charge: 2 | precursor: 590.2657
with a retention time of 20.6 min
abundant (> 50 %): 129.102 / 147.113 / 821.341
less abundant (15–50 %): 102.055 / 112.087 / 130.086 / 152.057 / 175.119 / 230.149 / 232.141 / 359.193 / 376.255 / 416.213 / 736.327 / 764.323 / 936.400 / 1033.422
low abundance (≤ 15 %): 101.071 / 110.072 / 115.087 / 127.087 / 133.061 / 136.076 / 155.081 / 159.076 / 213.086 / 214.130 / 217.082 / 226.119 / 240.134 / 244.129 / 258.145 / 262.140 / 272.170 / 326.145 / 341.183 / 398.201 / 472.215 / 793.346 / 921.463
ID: GREEYEGPN[+0.9840]K, very strong
Mods: deamidation on N9
Calculated monoisotopic mass: 1178.5204 Da
Cleavages seen: 6 of 9
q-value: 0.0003
Protein: Splicing factor, proline- and glutamine-rich (SFPQ, P23246)
Protein's organism: Homo sapiens
Identified fragments: 147.113 y1, 262.140 y2, 359.193 y3, 416.213 y4, 214.130 b2, 472.215 b4, 764.323 b6, 821.341 b7, 1033.422 b9, 129.102 y1-H2O, 130.086 y1-NH3, 244.129 y2-H2O, 341.183 y3-H2O, 398.201 y4-H2O, 326.145 b3-NH3, 736.327 a6, 793.346 a7, 102.055 imm E, 112.087 imm R-NH3, 136.076 imm Y

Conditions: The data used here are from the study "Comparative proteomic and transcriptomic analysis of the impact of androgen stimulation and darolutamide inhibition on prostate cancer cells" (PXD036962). Species sampled: Homo sapiens. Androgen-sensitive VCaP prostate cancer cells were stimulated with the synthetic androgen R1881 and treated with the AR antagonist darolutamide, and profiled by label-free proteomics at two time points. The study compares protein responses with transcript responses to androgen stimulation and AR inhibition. VCaP cells lysed in 5% SDS, trypsin digestion (S-trap), high-pH reverse phase fractionation into 6 fractions, 2 h nanoLC-MS/MS on Q Exactive Plus, label-free quantification with MaxQuant. Sample details: strain: VCaP; material: prostate cancer cell line. The protease here was trypsin. These are HCD spectra acquired on Q Exactive Plus.